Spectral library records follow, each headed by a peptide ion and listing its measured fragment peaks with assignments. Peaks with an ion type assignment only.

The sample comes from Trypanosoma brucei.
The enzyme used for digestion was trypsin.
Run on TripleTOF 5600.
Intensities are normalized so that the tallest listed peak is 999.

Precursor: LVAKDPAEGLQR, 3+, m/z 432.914
185.165(299) <a2>
200.138(79) <internal AK>
213.159(229) <b2>
303.180(75) <y2>
416.260(52) <y3>
473.283(383) <y4>
507.275(51) <y9^2>
527.321(60) <b5>
584.312(73) <y5-H2O>
602.325(365) <y5>
695.408(104) <b7>
770.417(48) <y7>
824.457(53) <b8>
881.472(37) <b9>
885.446(263) <y8>
1084.576(999) <y10>
1183.647(205) <y11>
1296.727(694) <p>
Confidence: 0.99

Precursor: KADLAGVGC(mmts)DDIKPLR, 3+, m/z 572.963
175.119(16) <y1>
300.156(22) <internal ADL>
315.167(30) <b3>
385.257(145) <y3>
499.287(24) <b5>
513.351(82) <y4>
556.310(31) <b6>
626.437(41) <y5>
655.377(30) <b7>
701.867(24) <y13^2>
712.399(22) <b8>
741.465(29) <y6>
856.491(24) <y7>
976.425(17) <b10>
1005.490(22) <y8>
1062.508(141) <y9>
1091.449(99) <b11>
1161.578(26) <y10>
1204.534(26) <b12>
1218.599(75) <y11>
1289.636(39) <y12>
1517.756(31) <y14>
1588.785(51) <y15>
1716.884(999) <p>
Confidence: 0.99